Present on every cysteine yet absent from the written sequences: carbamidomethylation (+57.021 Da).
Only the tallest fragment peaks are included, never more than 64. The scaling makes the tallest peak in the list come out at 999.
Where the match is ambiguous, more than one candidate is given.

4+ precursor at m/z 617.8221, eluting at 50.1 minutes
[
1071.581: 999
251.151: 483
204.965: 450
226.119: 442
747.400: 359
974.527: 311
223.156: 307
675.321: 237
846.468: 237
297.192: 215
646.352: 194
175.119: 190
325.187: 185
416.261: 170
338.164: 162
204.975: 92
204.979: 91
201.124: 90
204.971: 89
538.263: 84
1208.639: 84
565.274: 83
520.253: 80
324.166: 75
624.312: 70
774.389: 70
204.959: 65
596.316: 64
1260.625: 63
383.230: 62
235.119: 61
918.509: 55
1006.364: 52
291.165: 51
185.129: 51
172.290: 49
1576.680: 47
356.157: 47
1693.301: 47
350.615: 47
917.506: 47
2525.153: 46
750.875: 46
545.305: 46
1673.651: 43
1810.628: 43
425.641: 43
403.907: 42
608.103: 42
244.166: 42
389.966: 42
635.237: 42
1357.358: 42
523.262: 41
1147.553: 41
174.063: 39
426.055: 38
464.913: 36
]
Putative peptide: HLEGTHVTANSLHPGAVTTELQR, secure, 99%
Modifications: none
Elemental formula: C105H170N34O35
Calculated mass: 2467.2568 Da
Error: +1.0 ppm
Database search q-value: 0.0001
Observed mass: 2467.259 Da
Peak annotations: 175.119 y1 +R | 416.261 y3 +LQ | 545.305 y4 +E | 646.352 y5 +T | 747.400 y6 +T | 846.468 y7 +V | 917.506 y8 +A | 974.527 y9 +G | 1071.581 y10 +P | 1208.639 y11 +H | 251.151 b2 +HL | 538.263 b5 +EGT | 675.321 b6 +H | 338.164 b6^2 | 774.389 b7 +V | 1147.553 b11 | 1260.625 b12 +L | 596.316 y11-NH3^2 | 520.253 b5-H2O | 565.274 b11-H2O^2 | 223.156 a2 | 201.124 int(VT) | 226.119 int(PGA) | 235.119 int(HP) | 325.187 int(PGAV)

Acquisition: Proteins were subjected to digestion with trypsin. Mass spectrometer: Q Exactive.